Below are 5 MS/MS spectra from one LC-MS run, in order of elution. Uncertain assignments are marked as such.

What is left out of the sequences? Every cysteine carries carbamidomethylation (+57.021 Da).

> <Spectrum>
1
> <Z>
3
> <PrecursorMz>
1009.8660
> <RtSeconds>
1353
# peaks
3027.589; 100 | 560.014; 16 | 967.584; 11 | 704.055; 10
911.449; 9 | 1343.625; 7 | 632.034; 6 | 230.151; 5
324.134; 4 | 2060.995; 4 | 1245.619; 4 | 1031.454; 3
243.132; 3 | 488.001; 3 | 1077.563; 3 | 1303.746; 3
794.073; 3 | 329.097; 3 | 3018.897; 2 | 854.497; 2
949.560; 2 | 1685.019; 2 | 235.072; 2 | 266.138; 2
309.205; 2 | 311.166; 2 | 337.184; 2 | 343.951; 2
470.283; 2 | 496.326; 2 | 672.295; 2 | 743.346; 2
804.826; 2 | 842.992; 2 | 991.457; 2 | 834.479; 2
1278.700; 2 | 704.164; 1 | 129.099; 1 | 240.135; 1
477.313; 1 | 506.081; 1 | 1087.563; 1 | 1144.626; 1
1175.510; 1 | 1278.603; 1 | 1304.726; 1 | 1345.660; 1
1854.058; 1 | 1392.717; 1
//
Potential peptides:
  LETKPATLLPPAAPAAAAPAPSPES(+79.97)KPEPK (confidence 80%)
  LETKPATLLPPAAPAAAAPAPS(+79.97)PESKPEPK (confidence 10%)
Interpreted peaks (best match):
991.457: y8
1343.625: y12
743.346: y14++
2060.995: y21
1087.563: y22++
243.132: b2
854.497: b8
967.584: b9
1303.746: b13
842.992: b18++
1392.717: b28++
1077.563: y10-H3PO4
949.560: b9-H2O
834.479: b18-NH3++
3027.589: p

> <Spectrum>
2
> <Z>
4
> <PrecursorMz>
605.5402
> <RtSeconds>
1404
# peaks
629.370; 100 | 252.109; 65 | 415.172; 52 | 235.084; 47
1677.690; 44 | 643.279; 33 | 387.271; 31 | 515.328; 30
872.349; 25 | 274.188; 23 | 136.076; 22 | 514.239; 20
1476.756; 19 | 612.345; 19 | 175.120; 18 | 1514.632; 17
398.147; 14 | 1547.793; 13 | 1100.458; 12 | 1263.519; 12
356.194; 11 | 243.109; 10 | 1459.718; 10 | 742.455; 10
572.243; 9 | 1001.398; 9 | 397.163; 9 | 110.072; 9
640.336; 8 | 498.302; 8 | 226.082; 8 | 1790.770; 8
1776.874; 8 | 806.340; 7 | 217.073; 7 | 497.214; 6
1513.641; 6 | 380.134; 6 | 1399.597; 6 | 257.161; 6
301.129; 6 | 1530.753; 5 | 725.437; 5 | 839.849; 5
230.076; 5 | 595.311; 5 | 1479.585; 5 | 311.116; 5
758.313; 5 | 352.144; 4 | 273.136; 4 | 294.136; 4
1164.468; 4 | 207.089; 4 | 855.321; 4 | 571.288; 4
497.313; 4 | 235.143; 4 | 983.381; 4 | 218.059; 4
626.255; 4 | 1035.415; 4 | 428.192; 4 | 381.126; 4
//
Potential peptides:
  NHYVEGGDAGNREDYINQLVR (confidence 99%)
Interpreted peaks:
175.120: y1
274.188: y2
387.271: y3
515.328: y4
629.370: y5
742.455: y6
1476.756: y12
1547.793: y13
1776.874: y16
252.109: b2
415.172: b3
514.239: b4
643.279: b5
872.349: b8
1399.597: b13
1514.632: b14
1677.690: b15
1790.770: b16
257.161: y2-NH3
498.302: y4-NH3
612.345: y5-NH3
725.437: y6-NH3
1459.718: y12-NH3
1530.753: y13-NH3
235.084: b2-NH3
397.163: b3-H2O
398.147: b3-NH3
497.214: b4-NH3
626.255: b5-NH3
855.321: b8-NH3
983.381: b10-NH3
230.076: internal GGD
243.109: internal NQ
273.136: internal HY-CO
301.129: internal HY
356.194: internal INQ
110.072: H immonium
136.076: Y immonium

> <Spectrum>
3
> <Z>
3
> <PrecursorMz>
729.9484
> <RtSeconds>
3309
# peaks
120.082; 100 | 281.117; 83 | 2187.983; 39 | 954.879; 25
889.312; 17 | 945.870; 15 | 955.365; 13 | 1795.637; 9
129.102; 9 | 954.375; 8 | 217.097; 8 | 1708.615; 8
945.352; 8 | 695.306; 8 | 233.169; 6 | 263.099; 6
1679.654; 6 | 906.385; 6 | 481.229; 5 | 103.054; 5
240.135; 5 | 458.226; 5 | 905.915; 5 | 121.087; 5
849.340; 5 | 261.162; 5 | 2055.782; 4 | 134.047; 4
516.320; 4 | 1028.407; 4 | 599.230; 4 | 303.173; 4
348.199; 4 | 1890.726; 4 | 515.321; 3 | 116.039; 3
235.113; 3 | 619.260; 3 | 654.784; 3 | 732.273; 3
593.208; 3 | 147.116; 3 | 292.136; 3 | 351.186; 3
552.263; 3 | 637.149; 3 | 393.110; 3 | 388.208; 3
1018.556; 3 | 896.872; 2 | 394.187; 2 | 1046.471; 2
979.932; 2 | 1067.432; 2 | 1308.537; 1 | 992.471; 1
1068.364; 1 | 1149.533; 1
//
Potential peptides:
  KEEAKEESDDDM(+15.99)GFS(+79.97)LFD (confidence 50%)
  KEEAKEES(+79.97)DDDM(+15.99)GFSLFD (confidence 10%)
Interpreted peaks (best match):
134.047: y1
281.117: y2
458.226: b4
1046.471: b9
954.375: b16++
263.099: y2-H2O
240.135: b2-H2O
732.273: b13-NH3++
889.312: b15-NH3++
1890.726: b16-NH3
945.352: b16-H2O++
945.870: b16-NH3++
233.169: internal LF-CO
261.162: internal LF
120.082: F immonium

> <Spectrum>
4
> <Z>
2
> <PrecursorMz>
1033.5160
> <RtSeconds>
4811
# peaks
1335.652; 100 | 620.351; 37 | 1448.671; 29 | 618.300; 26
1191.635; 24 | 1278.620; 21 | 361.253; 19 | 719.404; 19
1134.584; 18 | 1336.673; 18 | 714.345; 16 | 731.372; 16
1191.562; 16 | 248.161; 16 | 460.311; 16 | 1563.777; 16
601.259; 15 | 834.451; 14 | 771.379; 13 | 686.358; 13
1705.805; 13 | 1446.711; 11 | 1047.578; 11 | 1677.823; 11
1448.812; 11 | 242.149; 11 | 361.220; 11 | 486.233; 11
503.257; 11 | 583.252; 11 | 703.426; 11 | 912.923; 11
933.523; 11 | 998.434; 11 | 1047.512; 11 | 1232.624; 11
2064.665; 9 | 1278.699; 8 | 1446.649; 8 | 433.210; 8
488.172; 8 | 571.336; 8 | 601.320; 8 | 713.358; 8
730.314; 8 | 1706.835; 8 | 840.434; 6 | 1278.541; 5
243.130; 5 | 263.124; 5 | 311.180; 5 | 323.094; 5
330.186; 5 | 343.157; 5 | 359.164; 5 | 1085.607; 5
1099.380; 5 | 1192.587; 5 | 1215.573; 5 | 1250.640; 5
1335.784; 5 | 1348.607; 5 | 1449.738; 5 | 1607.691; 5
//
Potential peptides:
  AGIFNDLGSGSNVDVCVITK (confidence 99%)
Interpreted peaks:
248.161: y2
460.311: y4
620.351: y5
719.404: y6
834.451: y7
933.523: y8
1134.584: y10
1278.620: y12
1335.652: y13
1563.777: y15
1677.823: y16
242.149: b3
503.257: b5
618.300: b6
731.372: b7
1446.711: b15
1705.805: b17
486.233: b5-NH3
601.259: b6-NH3
713.358: b7-H2O
714.345: b7-NH3
771.379: b8-NH3
1215.573: b13-NH3

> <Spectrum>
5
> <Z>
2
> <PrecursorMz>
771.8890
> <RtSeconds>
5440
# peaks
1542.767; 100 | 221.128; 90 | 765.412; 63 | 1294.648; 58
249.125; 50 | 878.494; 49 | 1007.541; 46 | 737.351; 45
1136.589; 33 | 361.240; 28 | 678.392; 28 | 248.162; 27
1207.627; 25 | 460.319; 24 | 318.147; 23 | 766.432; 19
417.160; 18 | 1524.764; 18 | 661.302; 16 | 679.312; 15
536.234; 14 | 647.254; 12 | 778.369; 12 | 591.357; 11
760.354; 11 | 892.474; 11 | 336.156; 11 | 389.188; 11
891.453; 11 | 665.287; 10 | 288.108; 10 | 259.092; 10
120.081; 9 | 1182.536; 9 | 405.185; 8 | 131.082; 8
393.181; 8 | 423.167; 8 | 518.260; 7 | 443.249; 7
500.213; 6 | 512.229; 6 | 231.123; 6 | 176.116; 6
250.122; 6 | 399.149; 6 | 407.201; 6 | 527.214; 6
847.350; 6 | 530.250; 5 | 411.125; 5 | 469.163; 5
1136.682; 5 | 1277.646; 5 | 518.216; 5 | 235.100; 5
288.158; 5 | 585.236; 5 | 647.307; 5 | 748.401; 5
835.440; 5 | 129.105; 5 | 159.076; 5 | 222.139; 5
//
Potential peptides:
  TFSAEEISSMVLTK (confidence 99%)
Interpreted peaks:
248.162: y2
361.240: y3
460.319: y4
591.357: y5
678.392: y6
765.412: y7
878.494: y8
1007.541: y9
1136.589: y10
1207.627: y11
1294.648: y12
249.125: b2
336.156: b3
536.234: b5
665.287: b6
778.369: b7
1182.536: b11
748.401: y7-NH3
1277.646: y12-NH3
318.147: b3-H2O
389.188: b4-H2O
518.216: b5-H2O
760.354: b7-H2O
221.128: a2
1542.767: p
131.082: internal SA-CO
159.076: internal SA
259.092: internal EE
288.158: internal ISS
417.160: internal SAEE
120.081: F immonium

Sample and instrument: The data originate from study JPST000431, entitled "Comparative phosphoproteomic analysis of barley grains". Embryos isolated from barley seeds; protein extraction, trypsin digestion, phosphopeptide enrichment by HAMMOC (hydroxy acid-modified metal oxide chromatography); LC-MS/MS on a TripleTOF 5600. Sample conditions: organism: Hordeum vulgare; material: seed embryo; extract: phosphopeptide enrichment (HAMMOC). Enzyme used for proteolysis: trypsin. Note that the instrument was TripleTOF 5600.